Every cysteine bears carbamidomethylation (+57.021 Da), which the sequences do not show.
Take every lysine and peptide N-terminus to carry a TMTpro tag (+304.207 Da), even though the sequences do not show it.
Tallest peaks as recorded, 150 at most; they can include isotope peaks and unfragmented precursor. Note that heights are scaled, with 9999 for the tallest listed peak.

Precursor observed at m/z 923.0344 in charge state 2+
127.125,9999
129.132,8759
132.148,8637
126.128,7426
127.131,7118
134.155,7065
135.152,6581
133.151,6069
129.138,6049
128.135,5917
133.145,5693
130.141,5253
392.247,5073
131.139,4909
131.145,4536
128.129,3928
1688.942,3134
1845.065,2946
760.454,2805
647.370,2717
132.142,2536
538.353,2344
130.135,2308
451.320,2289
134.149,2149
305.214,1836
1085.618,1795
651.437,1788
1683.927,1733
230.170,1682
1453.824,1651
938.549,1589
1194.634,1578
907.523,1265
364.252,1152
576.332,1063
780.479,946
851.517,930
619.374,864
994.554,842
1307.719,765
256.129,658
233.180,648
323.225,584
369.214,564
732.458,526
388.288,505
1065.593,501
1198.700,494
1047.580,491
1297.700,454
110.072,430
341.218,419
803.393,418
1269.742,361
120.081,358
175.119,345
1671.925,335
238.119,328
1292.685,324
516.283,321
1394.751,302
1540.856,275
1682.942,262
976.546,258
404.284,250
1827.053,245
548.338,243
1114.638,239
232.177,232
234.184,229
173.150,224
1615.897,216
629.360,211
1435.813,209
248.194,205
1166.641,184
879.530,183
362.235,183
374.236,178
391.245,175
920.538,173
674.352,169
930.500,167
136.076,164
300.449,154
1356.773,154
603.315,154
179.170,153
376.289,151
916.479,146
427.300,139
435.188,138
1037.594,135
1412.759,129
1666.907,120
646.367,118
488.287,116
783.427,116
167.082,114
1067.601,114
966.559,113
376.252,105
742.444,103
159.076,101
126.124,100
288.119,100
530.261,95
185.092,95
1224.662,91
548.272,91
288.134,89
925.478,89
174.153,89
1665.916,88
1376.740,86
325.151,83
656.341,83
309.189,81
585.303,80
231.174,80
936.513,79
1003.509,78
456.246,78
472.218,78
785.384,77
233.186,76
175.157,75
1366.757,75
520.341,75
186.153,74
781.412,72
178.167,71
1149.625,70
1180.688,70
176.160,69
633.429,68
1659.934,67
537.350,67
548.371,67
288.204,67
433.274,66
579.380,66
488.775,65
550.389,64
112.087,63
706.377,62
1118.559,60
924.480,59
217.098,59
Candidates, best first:
- SPSAIFSAELSK - high, 99%
Calculated monoisotopic mass: 1844.0541 Da | Explained intensity: 89% | Backbone bonds with an ion: 11 of 11 | Organism: Homo sapiens | Precursor neutral mass: 1844.054 Da | Order not fixed by the main ion series: none
Ions assigned:
ion	m/z
F immonium	120.081
reporter	126.124
reporter	126.128
reporter	127.125
reporter	127.131
reporter	128.129
reporter	128.135
reporter	129.132
reporter	129.138
reporter	130.135
reporter	130.141
reporter	131.139
reporter	131.145
reporter	132.142
reporter	132.148
reporter	133.145
reporter	133.151
reporter	134.149
reporter	134.155
reporter	135.152
internal SA	159.076
internal PS-H2O	167.082
internal PS	185.092
internal PSA-H2O	238.119
internal PSA	256.129
internal SAE	288.119
whole tag	305.214
a1	364.252
internal PSAI	369.214
b1	392.247
internal FSAE	435.188
y1	451.320
internal PSAIF	516.283
y2-H2O	520.341
y2	538.353
a3	548.338
b3	576.332
internal PSAIFS	603.315
a4	619.374
b4-H2O	629.360
y3-H2O	633.429
b4	647.370
y3	651.437
a5	732.458
b5-H2O	742.444
b5	760.454
y4	780.479
y5	851.517
a6	879.530
b6	907.523
y6-H2O	920.538
y6	938.549
a7	966.559
b7-H2O	976.546
b7	994.554
a8	1037.594
b8-H2O	1047.580
b8	1065.593
y7-H2O	1067.601
y7	1085.618
a9	1166.641
y8-H2O	1180.688
b9	1194.634
y8	1198.700
y9	1269.742
b10	1307.719
y10	1356.773
a11	1366.757
b11-H2O	1376.740
b11	1394.751
y11-H2O	1435.813
y11	1453.824
parent	1845.065

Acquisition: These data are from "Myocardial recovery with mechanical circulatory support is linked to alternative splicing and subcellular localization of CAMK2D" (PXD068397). Species: Homo sapiens. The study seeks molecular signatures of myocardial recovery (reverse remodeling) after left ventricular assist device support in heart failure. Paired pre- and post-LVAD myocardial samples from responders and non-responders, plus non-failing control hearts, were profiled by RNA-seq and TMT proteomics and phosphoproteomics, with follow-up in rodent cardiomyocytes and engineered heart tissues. The digesting enzyme was trypsin. Run on Q Exactive HF-X. Multiply charged fragments may be listed at their singly charged m/z, since the data were charge-deconvoluted.